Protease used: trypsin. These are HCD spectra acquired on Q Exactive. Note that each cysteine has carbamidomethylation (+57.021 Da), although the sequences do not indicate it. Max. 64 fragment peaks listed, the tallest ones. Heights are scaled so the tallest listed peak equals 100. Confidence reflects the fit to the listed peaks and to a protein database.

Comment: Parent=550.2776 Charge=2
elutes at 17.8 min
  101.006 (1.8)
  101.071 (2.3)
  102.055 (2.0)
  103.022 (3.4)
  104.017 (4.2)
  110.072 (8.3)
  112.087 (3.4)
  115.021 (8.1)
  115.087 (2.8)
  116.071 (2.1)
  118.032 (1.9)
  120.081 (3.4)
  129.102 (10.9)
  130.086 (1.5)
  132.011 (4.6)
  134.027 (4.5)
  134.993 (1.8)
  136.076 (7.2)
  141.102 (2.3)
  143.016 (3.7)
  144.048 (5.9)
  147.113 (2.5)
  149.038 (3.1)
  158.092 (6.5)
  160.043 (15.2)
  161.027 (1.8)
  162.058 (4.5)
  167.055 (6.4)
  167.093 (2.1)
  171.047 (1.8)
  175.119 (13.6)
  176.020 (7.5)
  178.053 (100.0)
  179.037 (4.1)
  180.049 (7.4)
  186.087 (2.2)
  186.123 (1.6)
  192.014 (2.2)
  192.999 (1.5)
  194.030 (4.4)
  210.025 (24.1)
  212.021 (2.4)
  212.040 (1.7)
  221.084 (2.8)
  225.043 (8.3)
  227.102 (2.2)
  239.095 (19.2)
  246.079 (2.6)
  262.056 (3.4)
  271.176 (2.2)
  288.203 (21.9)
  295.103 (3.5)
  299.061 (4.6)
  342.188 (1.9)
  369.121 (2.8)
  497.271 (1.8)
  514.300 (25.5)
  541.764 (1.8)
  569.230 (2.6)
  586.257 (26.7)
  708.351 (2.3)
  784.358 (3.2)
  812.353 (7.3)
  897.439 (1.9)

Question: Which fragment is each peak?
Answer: 175.119 (y1) | 288.203 (y2) | 514.300 (y4) | 186.087 (b2) | 342.188 (b3) | 586.257 (b5) | 812.353 (b7) | 271.176 (y2-NH3) | 497.271 (y4-NH3) | 897.439 (y7-NH3) | 569.230 (b5-NH3) | 158.092 (a2) | 784.358 (a7) | 541.764 (precursor-NH3²⁺) | 102.055 (Imm-E) | 112.087 (Imm-R-NH3)

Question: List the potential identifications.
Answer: NAREDPELR
Assignment confidence: 95%

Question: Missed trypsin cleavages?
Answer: 1 altogether: after R3.

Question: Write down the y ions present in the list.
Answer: y1, y2 and y4.

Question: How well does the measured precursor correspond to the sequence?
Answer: The mass error is -1.0 ppm, as the calculated m/z is 550.2782.